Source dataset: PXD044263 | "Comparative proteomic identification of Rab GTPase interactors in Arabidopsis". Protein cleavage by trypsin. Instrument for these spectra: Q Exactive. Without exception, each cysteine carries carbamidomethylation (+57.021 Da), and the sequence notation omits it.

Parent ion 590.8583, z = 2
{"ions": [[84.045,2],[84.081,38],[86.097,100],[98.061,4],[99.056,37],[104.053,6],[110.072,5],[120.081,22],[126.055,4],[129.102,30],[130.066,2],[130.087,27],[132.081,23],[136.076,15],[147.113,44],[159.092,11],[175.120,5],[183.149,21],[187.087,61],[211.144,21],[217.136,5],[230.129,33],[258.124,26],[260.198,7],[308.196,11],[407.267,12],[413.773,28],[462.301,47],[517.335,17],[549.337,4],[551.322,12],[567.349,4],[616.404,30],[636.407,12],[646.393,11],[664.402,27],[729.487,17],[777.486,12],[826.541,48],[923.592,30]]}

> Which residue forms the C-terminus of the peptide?
Lysine, written K.

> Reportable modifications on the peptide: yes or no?
No, none.

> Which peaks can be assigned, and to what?
y1 +K (147.11), y2 +I (260.20), y5 +GSL (517.34), y6 +V (616.40), y7 +L (729.49), y8 +P (826.54), y8++ (413.77), y9 +P (923.59), y9++ (462.30), b2 +AW (258.12), y1-H2O (129.10), y1-NH3 (130.09), a2 (230.13), PL-CO internal (183.15), PL internal (211.14), PPL internal (308.20), PPLV internal (407.27), PPLVGS internal (551.32), PLVGSL internal (567.35), immonium K-NH3 (84.08), immonium L/I (86.10), immonium W (159.09)

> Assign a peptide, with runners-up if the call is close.
  AWPPLVGSLIK: 99%